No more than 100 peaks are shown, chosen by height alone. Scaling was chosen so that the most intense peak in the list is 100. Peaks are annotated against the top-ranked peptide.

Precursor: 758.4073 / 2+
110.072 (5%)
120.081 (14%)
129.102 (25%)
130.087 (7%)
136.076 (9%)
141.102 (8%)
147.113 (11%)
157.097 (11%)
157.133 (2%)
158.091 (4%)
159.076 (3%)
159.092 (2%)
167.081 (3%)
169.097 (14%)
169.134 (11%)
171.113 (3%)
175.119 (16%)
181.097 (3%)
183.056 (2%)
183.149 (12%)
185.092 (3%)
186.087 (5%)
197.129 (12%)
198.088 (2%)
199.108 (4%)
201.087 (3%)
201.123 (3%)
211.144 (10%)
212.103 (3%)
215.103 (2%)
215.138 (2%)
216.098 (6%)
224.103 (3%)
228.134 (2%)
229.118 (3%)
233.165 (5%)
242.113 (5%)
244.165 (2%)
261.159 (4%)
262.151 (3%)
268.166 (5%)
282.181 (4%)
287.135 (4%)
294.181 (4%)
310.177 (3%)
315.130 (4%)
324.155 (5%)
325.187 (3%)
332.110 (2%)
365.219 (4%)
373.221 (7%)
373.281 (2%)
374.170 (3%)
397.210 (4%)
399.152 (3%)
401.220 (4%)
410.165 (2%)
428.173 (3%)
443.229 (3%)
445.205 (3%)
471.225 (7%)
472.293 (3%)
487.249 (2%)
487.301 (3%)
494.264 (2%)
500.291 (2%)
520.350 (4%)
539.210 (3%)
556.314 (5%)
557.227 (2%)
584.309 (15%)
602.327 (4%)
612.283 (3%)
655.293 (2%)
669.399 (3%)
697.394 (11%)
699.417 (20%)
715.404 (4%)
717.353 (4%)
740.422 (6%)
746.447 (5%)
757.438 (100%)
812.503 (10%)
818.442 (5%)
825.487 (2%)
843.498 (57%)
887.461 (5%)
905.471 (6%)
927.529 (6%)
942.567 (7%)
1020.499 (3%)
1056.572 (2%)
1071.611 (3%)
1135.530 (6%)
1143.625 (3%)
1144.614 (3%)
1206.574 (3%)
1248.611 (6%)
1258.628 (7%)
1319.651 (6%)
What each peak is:
147.113  y1
373.281  y3
520.350  y4
746.447  y6
843.498  y7
942.567  y8
1071.611  y9
159.076  b2
374.170  b4
445.205  b5
129.102  y1-H2O
130.087  y1-NH3
825.487  y7-H2O
242.113  b3-H2O
557.227  b6-NH3
287.135  TNA internal
294.181  VPP internal
315.130  NAE internal
324.155  PPE internal
397.210  AEVP internal
471.225  PPEF internal
584.309  PPEFL internal
697.394  PPEFLI internal
120.081  imm. F
Call: GTTNAEVPPEFLIK
Match probability: 0.99
Modifications: none | Formula: C69H110N16O22 | Calculated monoisotopic mass: 1514.7981 Da | Backbone bonds with an ion: 9 of 13 | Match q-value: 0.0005 | Organism: Spodoptera frugiperda | Measured neutral mass: 1514.800 Da | Order not shown by the fragments: G1-T2, T3-N4, P9-E10

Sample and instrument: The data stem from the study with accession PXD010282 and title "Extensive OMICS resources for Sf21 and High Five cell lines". Species in the dataset: Spodoptera frugiperda and Trichoplusia ni. Experimental condition: strain: Sf21; material: cells; extract: tryptic peptides, high pH reversed-phase prefractionated; method: MaxQuant Andromeda peak list, HCD FTMS. The proteins had been digested by trypsin. The software merged each recognised isotope cluster into one peak at charge 1.